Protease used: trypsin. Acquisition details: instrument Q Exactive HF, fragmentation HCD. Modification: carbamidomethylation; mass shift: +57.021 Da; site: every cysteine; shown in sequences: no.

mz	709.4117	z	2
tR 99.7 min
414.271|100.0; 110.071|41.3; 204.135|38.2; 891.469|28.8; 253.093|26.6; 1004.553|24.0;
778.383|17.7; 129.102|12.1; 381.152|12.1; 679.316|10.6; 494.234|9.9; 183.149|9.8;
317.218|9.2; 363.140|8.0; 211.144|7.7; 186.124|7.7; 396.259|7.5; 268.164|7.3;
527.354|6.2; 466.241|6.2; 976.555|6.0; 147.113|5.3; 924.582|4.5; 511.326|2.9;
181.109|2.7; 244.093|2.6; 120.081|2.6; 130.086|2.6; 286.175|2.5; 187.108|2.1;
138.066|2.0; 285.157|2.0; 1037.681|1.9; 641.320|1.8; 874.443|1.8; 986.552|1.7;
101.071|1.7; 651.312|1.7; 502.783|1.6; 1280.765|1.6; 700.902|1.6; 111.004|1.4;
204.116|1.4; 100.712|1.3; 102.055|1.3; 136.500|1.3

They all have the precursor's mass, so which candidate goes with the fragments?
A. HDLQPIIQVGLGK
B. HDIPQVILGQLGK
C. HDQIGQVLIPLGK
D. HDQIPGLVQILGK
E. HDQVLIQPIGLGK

C (HDQIGQVLIPLGK).

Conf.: 0.99
Fragment annotation: 101.071 is immonium Q; 110.071 is immonium H; 129.102 is y1-H2O; 130.086 is y1-NH3; 147.113 is y1; 183.149 is internal IP-CO; 186.124 is y2-H2O; 187.108 is y2-NH3; 204.135 is y2; 211.144 is internal IP; 244.093 is internal DQ; 253.093 is b2; 268.164 is internal PLG; 285.157 is internal GQV; 317.218 is y3; 363.140 is b3-H2O; 381.152 is b3; 396.259 is y4-H2O; 414.271 is y4; 466.241 is a4; 494.234 is b4; 502.783 is b9^2; 527.354 is y5; 679.316 is b6; 700.902 is parent-NH3^2; 778.383 is b7; 874.443 is b8-NH3; 891.469 is b8; 924.582 is y9; 976.555 is a9; 1004.553 is b9; 1037.681 is y10; 1280.765 is y12